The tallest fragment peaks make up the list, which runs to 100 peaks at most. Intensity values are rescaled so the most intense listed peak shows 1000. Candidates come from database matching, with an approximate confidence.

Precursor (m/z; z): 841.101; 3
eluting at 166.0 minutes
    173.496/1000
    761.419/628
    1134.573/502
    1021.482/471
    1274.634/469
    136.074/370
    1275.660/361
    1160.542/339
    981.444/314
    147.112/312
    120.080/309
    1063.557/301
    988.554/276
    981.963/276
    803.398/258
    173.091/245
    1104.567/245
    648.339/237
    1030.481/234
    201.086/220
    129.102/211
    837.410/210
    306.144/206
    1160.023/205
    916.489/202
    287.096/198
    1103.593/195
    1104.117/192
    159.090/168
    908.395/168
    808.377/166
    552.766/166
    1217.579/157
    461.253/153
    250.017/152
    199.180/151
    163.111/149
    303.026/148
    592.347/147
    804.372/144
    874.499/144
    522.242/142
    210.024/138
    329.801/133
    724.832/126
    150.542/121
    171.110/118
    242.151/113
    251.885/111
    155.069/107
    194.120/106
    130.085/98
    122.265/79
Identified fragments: 147.112 y1 +K, 648.339 y5, 761.419 y6 +L, 874.499 y7 +I, 988.554 y9 +GG, 1103.593 y10 +D, 1274.634 y13 +GGG, 908.395 b8, 1021.482 b9 +L, 1134.573 b10 +I, 129.102 y1-H2O, 130.085 y1-NH3, 287.096 int GGGD, 136.074 imm(Y)
First choice: EDYTGKDVLILGGGDGGILC[Carbamidomethyl]EIVK (highly likely, 90%)
Monoisotopic mass: 2520.2782 Da; Matched intensity: 35%; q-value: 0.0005; Protein: Spermine synthase (Sms, P97355); Location: 187-210; Species: Mus musculus; Stretches of unproven order: E1-V8, C20-V23

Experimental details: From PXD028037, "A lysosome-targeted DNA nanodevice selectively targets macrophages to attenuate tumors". Species sampled: Mus musculus. Peptides were produced with trypsin as the protease. Fragmentation was carried out by HCD, with Orbitrap Fusion Lumos as the instrument.